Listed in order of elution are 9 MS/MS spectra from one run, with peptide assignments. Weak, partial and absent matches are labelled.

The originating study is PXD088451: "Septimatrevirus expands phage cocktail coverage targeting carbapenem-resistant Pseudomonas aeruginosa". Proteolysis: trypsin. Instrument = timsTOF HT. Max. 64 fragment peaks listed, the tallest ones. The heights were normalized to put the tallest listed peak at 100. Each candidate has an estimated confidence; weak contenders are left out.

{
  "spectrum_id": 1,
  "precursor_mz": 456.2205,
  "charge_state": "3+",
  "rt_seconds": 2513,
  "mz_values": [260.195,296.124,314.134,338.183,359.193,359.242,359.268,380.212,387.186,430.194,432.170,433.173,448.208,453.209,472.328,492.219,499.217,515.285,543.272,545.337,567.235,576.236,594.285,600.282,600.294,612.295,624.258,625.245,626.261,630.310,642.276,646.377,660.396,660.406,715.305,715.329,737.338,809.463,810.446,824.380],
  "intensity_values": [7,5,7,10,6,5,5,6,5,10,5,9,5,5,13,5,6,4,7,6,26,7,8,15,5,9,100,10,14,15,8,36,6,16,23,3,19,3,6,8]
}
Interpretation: GKEDLSLGYS(-h2o)C(cam)R
Match confidence: weak, 40%
Competing matches: anything else [weak, 60%]
Fragment annotation: 430.194 is b4, 515.285 is a5, 543.272 is b5, 567.235 is y4, 612.295 is b6-H2O, 624.258 is y5, 630.310 is b6, 737.338 is y6, 824.380 is y7

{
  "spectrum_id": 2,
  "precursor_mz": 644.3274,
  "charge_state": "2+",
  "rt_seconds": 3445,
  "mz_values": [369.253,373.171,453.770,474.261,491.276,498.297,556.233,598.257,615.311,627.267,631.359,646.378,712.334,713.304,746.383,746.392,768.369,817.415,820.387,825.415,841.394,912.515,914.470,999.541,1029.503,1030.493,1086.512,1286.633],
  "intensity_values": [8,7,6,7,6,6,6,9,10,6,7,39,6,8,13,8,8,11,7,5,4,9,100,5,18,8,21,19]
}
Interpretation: SLGDPADAGWAVK as its M+1 isotope
Match confidence: very strong, 99%
Modifications: none
Share of listed intensity explained: 55%
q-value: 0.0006
Order not shown by the fragments: S1-L2, A8-K13
Fragment annotation: 373.171 is b4, 598.257 is int. PADAGW, 631.359 is y6, 746.383 is y7, 817.415 is y8, 914.470 is y9, 1029.503 is y10, 1086.512 is y11, 1286.633 is p

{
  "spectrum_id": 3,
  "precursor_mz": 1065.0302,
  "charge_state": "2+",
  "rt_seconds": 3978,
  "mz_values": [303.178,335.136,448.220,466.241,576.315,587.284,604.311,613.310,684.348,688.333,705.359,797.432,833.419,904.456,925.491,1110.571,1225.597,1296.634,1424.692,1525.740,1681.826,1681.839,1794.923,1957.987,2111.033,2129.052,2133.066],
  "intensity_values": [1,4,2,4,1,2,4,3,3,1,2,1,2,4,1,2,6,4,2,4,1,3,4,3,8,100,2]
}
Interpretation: GNYIGVTQAN(deam)GQQLAFYQR
Match confidence: very strong, 99%
Modifications: deamidation on N10
Mass error: +5.7 ppm
Share of listed intensity explained: 93%
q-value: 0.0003
Protein: Uncharacterized protein (A0A6M4B9K2)
Order not shown by the fragments: G1-N2, G5-V6, G11-Q12, Q18-R19
Fragment annotation: 303.178 is y2, 335.136 is b3, 448.220 is b4, 466.241 is y3, 576.315 is a6, 587.284 is b6-NH3, 604.311 is b6, 613.310 is y4, 684.348 is y5, 688.333 is b7-NH3, 705.359 is b7, 797.432 is y6, 833.419 is b8, 904.456 is b9, 925.491 is y7, 1110.571 is y9, 1225.597 is y10, 1296.634 is y11, 1424.692 is y12, 1525.740 is y13, 1681.826 is y15, 1794.923 is y16, 1957.987 is y17, 2129.052 is p

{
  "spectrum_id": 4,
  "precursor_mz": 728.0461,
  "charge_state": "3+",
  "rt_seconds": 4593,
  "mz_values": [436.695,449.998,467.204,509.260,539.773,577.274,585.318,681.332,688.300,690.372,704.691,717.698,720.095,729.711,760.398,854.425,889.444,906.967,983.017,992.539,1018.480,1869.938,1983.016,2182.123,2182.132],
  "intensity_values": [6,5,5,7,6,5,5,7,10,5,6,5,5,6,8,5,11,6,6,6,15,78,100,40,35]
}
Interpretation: AQLGN(deam)GKPVANLEEALDWQK
Match confidence: moderate, 70%
Competing matches: AQLGNGKPVAN(deam)LEEALDWQK [very weak, 15%]; anything else [very weak, 15%]
The fragments leave the site open.
Fragment annotation for the first candidate: 760.398 is y6, 889.444 is y7, 906.967 is y16 2+, 983.017 is y18-H2O 2+, 1018.480 is y8, 1869.938 is y17, 1983.016 is y18, 2182.123 is p

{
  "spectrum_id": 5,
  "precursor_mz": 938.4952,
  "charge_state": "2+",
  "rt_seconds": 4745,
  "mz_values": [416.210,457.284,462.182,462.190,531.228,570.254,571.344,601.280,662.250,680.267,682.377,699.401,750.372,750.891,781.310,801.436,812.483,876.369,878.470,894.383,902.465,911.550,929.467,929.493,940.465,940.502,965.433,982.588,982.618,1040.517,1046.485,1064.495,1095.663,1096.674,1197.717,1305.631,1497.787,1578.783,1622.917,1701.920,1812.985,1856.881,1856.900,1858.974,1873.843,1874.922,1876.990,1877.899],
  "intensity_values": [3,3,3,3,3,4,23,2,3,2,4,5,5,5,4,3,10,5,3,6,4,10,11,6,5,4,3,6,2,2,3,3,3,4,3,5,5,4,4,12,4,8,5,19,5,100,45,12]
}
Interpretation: SSTGEAM(ox)TLAVLQPVLDK
Match confidence: very strong, 99%
Modifications: oxidation on M7
Mass error: +5.3 ppm
Share of listed intensity explained: 30%
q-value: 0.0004
Protein: Uncharacterized protein (A0A6M4B9K2)
Order not shown by the fragments: T3-E5, A6-M7, P14-K18
Fragment annotation: 462.182 is b5, 571.344 is y5, 662.250 is b7-H2O, 680.267 is b7, 682.377 is y6-NH3, 699.401 is y6, 781.310 is b8, 812.483 is y7, 876.369 is b9-H2O, 894.383 is b9, 911.550 is y8, 929.493 is p-H2O 2+, 965.433 is b10, 982.588 is y9, 1046.485 is b11-H2O, 1064.495 is b11, 1095.663 is y10, 1305.631 is b13, 1701.920 is y16

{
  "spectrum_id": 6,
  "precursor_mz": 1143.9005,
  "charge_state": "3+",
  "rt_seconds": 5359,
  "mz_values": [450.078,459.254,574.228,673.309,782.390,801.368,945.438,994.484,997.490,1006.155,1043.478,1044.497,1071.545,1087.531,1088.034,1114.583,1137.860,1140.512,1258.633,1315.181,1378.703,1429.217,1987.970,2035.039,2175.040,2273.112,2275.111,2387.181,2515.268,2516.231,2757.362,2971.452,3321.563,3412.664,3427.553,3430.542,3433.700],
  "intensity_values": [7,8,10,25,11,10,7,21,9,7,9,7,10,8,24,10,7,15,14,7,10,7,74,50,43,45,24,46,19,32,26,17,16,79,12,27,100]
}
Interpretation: SEEIDVQLEIVWNPVDSTSSQQQAELNN(deam)KK
Match confidence: very weak, 30%
Competing matches: SEEIDVQLEIVWNPVDSTSSQQQAELN(deam)NKK [very weak, 30%]; SEEIDVQLEIVWNPVDSTSSQQ(deam)QAELNNKK [very weak, 5%]; SEEIDVQLEIVWNPVDSTSSQQQ(deam)AELNNKK [very weak, 5%]; anything else [very weak, 30%]
The fragments leave the site open.
Fragment annotation for the first candidate: 574.228 is b5, 673.309 is b6, 782.390 is y14 2+, 801.368 is b7, 1043.478 is b9, 1088.034 is y19 2+, 1258.633 is y22 2+, 1315.181 is y23 2+, 2175.040 is y19, 2387.181 is y21, 2516.231 is y22, 2757.362 is y24, 2971.452 is y26

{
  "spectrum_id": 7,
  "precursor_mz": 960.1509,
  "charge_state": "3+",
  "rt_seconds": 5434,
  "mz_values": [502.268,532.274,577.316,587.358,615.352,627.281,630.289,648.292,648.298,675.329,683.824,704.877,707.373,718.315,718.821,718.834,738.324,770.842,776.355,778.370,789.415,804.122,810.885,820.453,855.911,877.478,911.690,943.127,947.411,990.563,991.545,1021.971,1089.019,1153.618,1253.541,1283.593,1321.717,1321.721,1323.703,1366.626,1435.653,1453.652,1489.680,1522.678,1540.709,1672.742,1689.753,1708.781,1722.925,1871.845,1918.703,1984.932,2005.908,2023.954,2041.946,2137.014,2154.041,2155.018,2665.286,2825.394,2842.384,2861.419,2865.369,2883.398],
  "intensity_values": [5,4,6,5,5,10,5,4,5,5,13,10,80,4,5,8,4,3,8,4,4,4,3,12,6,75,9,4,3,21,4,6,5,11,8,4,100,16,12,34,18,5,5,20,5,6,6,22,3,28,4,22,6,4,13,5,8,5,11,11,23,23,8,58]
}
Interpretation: FAVGN(deam)GTQDTFTLSDPAYIGLPTSGAFK as its M+2 isotope
Match confidence: strong, 90%
Modifications: deamidation on N5
Share of listed intensity explained: 39%
Protein: Uncharacterized protein (A0A6M4B741)
Order not shown by the fragments: F1-T7, D9-D15, P16-A17, P22-K28
Fragment annotation: 502.268 is int. PAYIG, 577.316 is y11 2+, 615.352 is int. PAYIGL, 630.289 is b7-H2O, 648.298 is b7, 707.373 is y7, 776.355 is b8, 820.453 is y8, 877.478 is y9, 990.563 is y10, 1153.618 is y11, 1321.717 is y13

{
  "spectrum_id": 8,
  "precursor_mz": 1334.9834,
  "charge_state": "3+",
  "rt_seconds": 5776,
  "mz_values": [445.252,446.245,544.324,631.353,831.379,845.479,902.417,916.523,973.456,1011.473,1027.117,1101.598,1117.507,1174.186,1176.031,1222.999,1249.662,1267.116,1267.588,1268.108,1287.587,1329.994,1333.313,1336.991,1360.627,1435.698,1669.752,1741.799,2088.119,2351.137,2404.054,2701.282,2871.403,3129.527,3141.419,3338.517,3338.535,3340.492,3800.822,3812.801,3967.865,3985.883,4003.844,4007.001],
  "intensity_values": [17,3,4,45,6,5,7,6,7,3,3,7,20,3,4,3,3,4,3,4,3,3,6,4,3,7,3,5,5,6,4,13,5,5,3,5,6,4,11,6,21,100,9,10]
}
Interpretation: LC(cam)QVAC(cam)VAAGSPAPAPGDFTSEYVM(ox)SAFGQATISVGNVR as its M+1 isotope
Match confidence: moderate, 70%
Competing matches: LC(cam)QVAC(cam)VAAGSPAPAP(ox)GDFTSEYVMSAFGQATISVGNVR as its M+1 isotope [very weak, 15%]; anything else [very weak, 15%]
The fragments leave the site open.
Protein: Baseplate protein J-like barrel domain-containing protein (A0A6M4B7M4)
Fragment annotation for the first candidate: 445.252 is y4, 544.324 is y5, 631.353 is y6, 831.379 is b7, 845.479 is y8, 902.417 is b8, 916.523 is y9, 973.456 is b9, 1101.598 is y11, 1117.507 is b11, 1267.588 is b13-H2O, 1435.698 is b15-H2O

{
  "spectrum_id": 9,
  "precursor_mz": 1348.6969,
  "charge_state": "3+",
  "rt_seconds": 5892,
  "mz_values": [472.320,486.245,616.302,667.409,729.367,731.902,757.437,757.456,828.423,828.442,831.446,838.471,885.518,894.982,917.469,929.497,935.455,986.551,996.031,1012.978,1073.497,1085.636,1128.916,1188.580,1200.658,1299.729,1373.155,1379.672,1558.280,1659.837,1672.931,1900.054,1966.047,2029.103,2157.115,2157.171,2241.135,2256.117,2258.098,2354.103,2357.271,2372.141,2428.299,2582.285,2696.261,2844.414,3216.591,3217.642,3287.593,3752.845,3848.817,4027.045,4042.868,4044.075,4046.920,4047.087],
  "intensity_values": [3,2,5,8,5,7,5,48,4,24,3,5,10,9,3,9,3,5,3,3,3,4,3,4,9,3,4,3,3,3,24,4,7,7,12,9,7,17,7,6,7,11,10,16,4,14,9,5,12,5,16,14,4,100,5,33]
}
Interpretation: SAVTEGALVTN(deam)GQANAMATVQQLDPIYVDVTQPSTALLR
Match confidence: moderate, 65%
Competing matches: SAVTEGALVTNGQAN(deam)AMATVQQLDPIYVDVTQPSTALLR [very weak, 15%]; anything else [very weak, 20%]
The fragments leave the site open.
Fragment annotation for the first candidate: 472.320 is y4, 616.302 is b7, 729.367 is b8, 731.902 is y13 2+, 757.456 is y7, 828.442 is b9, 885.518 is y8, 929.497 is b10, 986.551 is y9, 1085.636 is y10, 1200.658 is y11, 1299.729 is y12, 1558.280 is y29 2+, 1672.931 is y15, 2029.103 is y18, 2157.171 is y19, 2354.103 is b24-H2O, 2357.271 is y21, 2372.141 is b24, 2428.299 is y22, 2582.285 is b26, 2844.414 is b28, 3216.591 is y30, 3287.593 is b32, 4044.075 is p